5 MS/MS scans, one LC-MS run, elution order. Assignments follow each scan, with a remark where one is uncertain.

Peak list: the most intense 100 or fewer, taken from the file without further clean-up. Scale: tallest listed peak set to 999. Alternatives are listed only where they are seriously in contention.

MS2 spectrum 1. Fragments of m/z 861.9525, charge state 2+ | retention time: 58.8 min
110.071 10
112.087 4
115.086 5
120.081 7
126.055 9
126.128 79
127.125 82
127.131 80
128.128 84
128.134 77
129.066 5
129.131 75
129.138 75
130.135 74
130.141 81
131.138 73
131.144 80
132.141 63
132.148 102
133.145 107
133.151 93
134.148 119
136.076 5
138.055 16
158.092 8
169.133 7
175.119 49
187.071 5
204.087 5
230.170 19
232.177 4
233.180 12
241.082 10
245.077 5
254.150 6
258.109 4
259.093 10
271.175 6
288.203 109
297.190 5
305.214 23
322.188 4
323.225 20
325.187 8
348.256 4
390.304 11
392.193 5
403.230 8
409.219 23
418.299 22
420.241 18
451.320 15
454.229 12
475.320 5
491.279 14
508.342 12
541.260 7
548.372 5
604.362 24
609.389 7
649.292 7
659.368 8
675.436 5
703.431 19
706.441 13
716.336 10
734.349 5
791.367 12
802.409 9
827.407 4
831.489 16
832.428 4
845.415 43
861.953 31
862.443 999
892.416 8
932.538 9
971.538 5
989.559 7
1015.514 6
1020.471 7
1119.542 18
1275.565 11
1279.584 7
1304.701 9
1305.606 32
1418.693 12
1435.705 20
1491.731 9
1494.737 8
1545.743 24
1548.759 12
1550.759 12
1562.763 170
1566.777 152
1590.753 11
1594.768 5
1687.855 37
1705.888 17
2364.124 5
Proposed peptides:
* [TMTpro]-LGEVQTGW[Oxidation]EDLR | 0.75
Ions assigned: 175.119 -> y(1), 288.203 -> y(2), 403.230 -> y(3), 734.349 -> y(5), 791.367 -> y(6), 892.416 -> y(7), 1020.471 -> y(8), 1119.542 -> y(9), 1305.606 -> y(11), 418.299 -> b(1), 475.320 -> b(2), 604.362 -> b(3), 703.431 -> b(4), 831.489 -> b(5), 932.538 -> b(6), 989.559 -> b(7), 1435.705 -> b(10), 158.092 -> y(1)-NH3, 271.175 -> y(2)-NH3, 716.336 -> y(5)-H2O, 390.304 -> a(1), 675.436 -> a(4), 861.953 -> precursor++, 112.087 -> imm(R-NH3), 305.214 -> tag ion, 126.128 -> reporter ion, 127.125 -> reporter ion, 127.131 -> reporter ion, 128.128 -> reporter ion, 128.134 -> reporter ion, 129.131 -> reporter ion, 129.138 -> reporter ion, 130.135 -> reporter ion, 130.141 -> reporter ion, 131.138 -> reporter ion, 131.144 -> reporter ion, 132.141 -> reporter ion, 132.148 -> reporter ion, 133.145 -> reporter ion, 133.151 -> reporter ion, 134.148 -> reporter ion

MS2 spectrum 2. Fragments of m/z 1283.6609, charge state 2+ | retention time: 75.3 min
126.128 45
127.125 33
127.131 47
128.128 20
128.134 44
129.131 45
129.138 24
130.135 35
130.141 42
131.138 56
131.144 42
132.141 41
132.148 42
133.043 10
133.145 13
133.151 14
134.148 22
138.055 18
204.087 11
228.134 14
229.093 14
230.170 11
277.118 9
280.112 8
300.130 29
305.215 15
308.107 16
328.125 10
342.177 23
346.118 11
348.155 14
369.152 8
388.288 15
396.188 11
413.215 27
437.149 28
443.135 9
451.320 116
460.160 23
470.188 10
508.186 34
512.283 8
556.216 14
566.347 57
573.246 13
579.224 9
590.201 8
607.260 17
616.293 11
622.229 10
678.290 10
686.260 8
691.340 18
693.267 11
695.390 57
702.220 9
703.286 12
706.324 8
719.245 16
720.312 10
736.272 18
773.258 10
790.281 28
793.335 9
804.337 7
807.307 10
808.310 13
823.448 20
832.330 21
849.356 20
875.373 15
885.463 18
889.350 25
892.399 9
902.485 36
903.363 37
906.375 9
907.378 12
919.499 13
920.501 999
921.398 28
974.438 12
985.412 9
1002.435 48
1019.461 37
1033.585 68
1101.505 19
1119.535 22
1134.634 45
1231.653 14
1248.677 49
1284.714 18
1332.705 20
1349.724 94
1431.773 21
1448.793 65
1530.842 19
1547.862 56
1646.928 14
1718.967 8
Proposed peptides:
* INNAC[Carbamidomethyl]FEAVVVTNTIPQEDK[TMTpro] | 0.98
Ions assigned: 451.320 -> y(1), 566.347 -> y(2), 695.390 -> y(3), 823.448 -> y(4), 920.501 -> y(5), 1033.585 -> y(6), 1134.634 -> y(7), 1248.677 -> y(8), 1349.724 -> y(9), 1448.793 -> y(10), 1547.862 -> y(11), 1646.928 -> y(12), 228.134 -> b(2), 342.177 -> b(3), 413.215 -> b(4), 573.246 -> b(5), 720.312 -> b(6), 849.356 -> b(7), 1019.461 -> b(9), 902.485 -> y(5)-H2O, 1231.653 -> y(8)-NH3, 1332.705 -> y(9)-NH3, 1431.773 -> y(10)-NH3, 1530.842 -> y(11)-NH3, 396.188 -> b(4)-NH3, 556.216 -> b(5)-NH3, 703.286 -> b(6)-NH3, 832.330 -> b(7)-NH3, 903.363 -> b(8)-NH3, 1002.435 -> b(9)-NH3, 1101.505 -> b(10)-NH3, 229.093 -> int NN, 277.118 -> int FE, 280.112 -> int C[Carbamidomethyl]F-CO, 300.130 -> int NNA, 308.107 -> int C[Carbamidomethyl]F, 346.118 -> int NAC[Carbamidomethyl], 348.155 -> int FEA, 437.149 -> int C[Carbamidomethyl]FE, 460.160 -> int NNAC[Carbamidomethyl], 470.188 -> int PQED, 508.186 -> int AC[Carbamidomethyl]FE, 133.043 -> imm(C(cam)), 305.215 -> tag ion, 126.128 -> reporter ion, 127.125 -> reporter ion, 127.131 -> reporter ion, 128.128 -> reporter ion, 128.134 -> reporter ion, 129.131 -> reporter ion, 129.138 -> reporter ion, 130.135 -> reporter ion, 130.141 -> reporter ion, 131.138 -> reporter ion, 131.144 -> reporter ion, 132.141 -> reporter ion, 132.148 -> reporter ion, 133.145 -> reporter ion, 133.151 -> reporter ion, 134.148 -> reporter ion

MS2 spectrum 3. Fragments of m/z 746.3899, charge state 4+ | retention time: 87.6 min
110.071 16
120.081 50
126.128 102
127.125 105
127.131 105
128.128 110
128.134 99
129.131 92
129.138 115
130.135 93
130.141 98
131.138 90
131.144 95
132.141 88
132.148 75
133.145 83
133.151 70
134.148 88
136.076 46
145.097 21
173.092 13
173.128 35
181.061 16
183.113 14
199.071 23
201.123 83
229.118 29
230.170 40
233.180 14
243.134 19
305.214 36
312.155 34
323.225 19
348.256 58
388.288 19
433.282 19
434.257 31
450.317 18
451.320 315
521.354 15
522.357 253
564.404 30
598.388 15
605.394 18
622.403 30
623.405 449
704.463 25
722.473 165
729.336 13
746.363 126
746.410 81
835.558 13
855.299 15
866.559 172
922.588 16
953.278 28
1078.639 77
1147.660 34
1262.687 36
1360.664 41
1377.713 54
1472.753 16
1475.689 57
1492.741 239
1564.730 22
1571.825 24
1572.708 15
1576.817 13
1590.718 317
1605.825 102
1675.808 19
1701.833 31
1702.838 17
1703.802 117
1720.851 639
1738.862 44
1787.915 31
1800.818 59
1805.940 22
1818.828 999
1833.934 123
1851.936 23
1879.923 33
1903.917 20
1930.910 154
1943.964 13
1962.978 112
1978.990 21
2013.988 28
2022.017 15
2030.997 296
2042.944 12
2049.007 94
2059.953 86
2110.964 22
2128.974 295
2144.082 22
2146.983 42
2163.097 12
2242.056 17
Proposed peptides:
* [TMTpro]-EK[TMTpro]PDS[Phospho]DDDLDIESLVTAK[TMTpro] | 0.98
Ions assigned: 451.320 -> y(1), 522.357 -> y(2), 623.405 -> y(3), 722.473 -> y(4), 835.558 -> y(5), 922.588 -> y(6), 434.257 -> b(1), 866.559 -> b(2), 1078.639 -> b(4), 1360.664 -> b(6), 1475.689 -> b(7), 1590.718 -> b(8), 1703.802 -> b(9), 1818.828 -> b(10), 605.394 -> y(3)-H2O, 704.463 -> y(4)-H2O, 1147.660 -> b(5)-H3PO4, 1262.687 -> b(6)-H3PO4, 1377.713 -> b(7)-H3PO4, 729.336 -> b(7)-H2O++, 1492.741 -> b(8)-H3PO4, 1572.708 -> b(8)-H2O, 1605.825 -> b(9)-H3PO4, 1720.851 -> b(10)-H3PO4, 1800.818 -> b(10)-H2O, 1833.934 -> b(11)-H3PO4, 1962.978 -> b(12)-H3PO4, 2042.944 -> b(12)-H2O, 2163.097 -> b(14)-H3PO4, 1675.808 -> a(9), 145.097 -> int TA-CO, 173.092 -> int TA, 173.128 -> int SL-CO, 183.113 -> int SL-H2O, 201.123 -> int SL, 229.118 -> int DL, 243.134 -> int IE, 305.214 -> tag ion, 126.128 -> reporter ion, 127.125 -> reporter ion, 127.131 -> reporter ion, 128.128 -> reporter ion, 128.134 -> reporter ion, 129.131 -> reporter ion, 129.138 -> reporter ion, 130.135 -> reporter ion, 130.141 -> reporter ion, 131.138 -> reporter ion, 131.144 -> reporter ion, 132.141 -> reporter ion, 132.148 -> reporter ion, 133.145 -> reporter ion, 133.151 -> reporter ion, 134.148 -> reporter ion

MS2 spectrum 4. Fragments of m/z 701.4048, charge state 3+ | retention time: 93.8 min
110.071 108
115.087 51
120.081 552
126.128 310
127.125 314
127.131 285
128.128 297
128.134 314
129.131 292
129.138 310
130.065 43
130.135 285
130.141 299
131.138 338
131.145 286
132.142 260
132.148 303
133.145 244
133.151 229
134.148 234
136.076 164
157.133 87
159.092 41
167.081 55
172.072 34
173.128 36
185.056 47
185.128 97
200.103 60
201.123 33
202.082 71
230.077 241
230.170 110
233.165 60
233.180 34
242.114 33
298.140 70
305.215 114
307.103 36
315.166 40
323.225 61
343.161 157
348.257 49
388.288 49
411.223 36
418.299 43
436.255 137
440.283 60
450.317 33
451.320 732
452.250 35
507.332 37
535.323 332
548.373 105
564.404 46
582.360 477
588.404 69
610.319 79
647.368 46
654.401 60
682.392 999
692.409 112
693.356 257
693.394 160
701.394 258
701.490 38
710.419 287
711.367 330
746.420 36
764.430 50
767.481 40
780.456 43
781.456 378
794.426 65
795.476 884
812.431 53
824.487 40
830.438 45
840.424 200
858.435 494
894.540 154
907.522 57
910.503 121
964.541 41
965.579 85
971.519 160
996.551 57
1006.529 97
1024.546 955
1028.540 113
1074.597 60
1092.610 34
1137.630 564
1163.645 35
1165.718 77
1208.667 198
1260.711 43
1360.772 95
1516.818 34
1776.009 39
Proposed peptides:
* [TMTpro]-MVFIN[Deamidated]NIALAQMK[TMTpro] | 0.98
Ions assigned: 451.320 -> y(1), 582.360 -> y(2), 710.419 -> y(3), 781.456 -> y(4), 894.540 -> y(5), 965.579 -> y(6), 436.255 -> b(1), 535.323 -> b(2), 682.392 -> b(3), 795.476 -> b(4), 910.503 -> b(5), 1024.546 -> b(6), 1137.630 -> b(7), 1208.667 -> b(8), 692.409 -> y(3)-H2O, 693.394 -> y(3)-NH3, 764.430 -> y(4)-NH3, 1006.529 -> b(6)-H2O, 507.332 -> a(2), 654.401 -> a(3), 767.481 -> a(4), 996.551 -> a(6), 157.133 -> int IA-CO, 185.128 -> int IA, 200.103 -> int AQ, 202.082 -> int N[Deamidated]N-CO, 230.077 -> int N[Deamidated]N, 343.161 -> int IN[Deamidated]N, 120.081 -> imm(F), 305.215 -> tag ion, 126.128 -> reporter ion, 127.125 -> reporter ion, 127.131 -> reporter ion, 128.128 -> reporter ion, 128.134 -> reporter ion, 129.131 -> reporter ion, 129.138 -> reporter ion, 130.135 -> reporter ion, 130.141 -> reporter ion, 131.138 -> reporter ion, 131.145 -> reporter ion, 132.142 -> reporter ion, 132.148 -> reporter ion, 133.145 -> reporter ion, 133.151 -> reporter ion, 134.148 -> reporter ion

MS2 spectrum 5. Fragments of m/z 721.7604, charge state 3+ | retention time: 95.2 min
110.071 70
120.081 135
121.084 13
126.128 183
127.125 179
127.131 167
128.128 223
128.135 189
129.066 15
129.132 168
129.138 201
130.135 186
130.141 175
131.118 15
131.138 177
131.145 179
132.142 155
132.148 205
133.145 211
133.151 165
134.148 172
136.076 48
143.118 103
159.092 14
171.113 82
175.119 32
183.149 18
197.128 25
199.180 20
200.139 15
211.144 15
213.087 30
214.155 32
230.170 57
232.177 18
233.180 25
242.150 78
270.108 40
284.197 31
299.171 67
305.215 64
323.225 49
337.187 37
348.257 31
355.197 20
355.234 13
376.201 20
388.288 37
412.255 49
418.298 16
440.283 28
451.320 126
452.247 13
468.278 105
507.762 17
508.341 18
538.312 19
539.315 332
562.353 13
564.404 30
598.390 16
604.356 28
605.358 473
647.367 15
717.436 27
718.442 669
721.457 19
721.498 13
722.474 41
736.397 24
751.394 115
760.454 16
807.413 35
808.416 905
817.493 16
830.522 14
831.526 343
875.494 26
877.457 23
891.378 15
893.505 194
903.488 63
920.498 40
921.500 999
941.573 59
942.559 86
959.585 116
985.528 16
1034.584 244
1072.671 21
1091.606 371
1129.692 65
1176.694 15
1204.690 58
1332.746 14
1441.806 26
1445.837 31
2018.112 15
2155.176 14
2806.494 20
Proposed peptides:
* [TMTpro]-YAPDGIIGLQLIN[Ammonia-loss]GK[TMTpro] | 0.75
Ions assigned: 451.320 -> y(1), 508.341 -> y(2), 605.358 -> y(3), 718.442 -> y(4), 831.526 -> y(5), 959.585 -> y(6), 1072.671 -> y(7), 1129.692 -> y(8), 468.278 -> b(1), 539.315 -> b(2), 751.394 -> b(4), 808.416 -> b(5), 921.500 -> b(6), 1034.584 -> b(7), 1091.606 -> b(8), 1204.690 -> b(9), 1332.746 -> b(10), 1445.837 -> b(11), 942.559 -> y(6)-NH3, 903.488 -> b(6)-H2O, 440.283 -> a(1), 893.505 -> a(6), 1176.694 -> a(9), 143.118 -> int GI-CO, 171.113 -> int GI, 213.087 -> int PD, 214.155 -> int LQ-CO, 242.150 -> int LQ, 270.108 -> int PDG, 284.197 -> int GII, 299.171 -> int GLQ, 355.234 -> int LQL, 412.255 -> int IGLQ, 452.247 -> int QLIN[Ammonia-loss], 136.076 -> imm(Y), 305.215 -> tag ion, 126.128 -> reporter ion, 127.125 -> reporter ion, 127.131 -> reporter ion, 128.128 -> reporter ion, 128.135 -> reporter ion, 129.132 -> reporter ion, 129.138 -> reporter ion, 130.135 -> reporter ion, 130.141 -> reporter ion, 131.138 -> reporter ion, 131.145 -> reporter ion, 132.142 -> reporter ion, 132.148 -> reporter ion, 133.145 -> reporter ion, 133.151 -> reporter ion, 134.148 -> reporter ion

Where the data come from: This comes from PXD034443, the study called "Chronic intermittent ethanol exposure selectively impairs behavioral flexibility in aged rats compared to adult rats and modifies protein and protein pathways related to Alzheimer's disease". The analysed material came from Rattus norvegicus. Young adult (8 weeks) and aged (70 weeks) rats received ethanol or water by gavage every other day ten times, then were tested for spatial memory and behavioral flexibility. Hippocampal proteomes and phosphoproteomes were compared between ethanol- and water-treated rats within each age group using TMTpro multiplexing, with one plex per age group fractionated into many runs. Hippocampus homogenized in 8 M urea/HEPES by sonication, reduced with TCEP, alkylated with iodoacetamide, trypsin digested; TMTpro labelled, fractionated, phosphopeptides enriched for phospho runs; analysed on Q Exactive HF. Conditions of this sample: material: hippocampus; time: young adult (8 weeks old at start); tmt mix: ethanol gavage and water gavage rats; fraction: 16. Protease for the digest: trypsin. The data come from Q Exactive HF.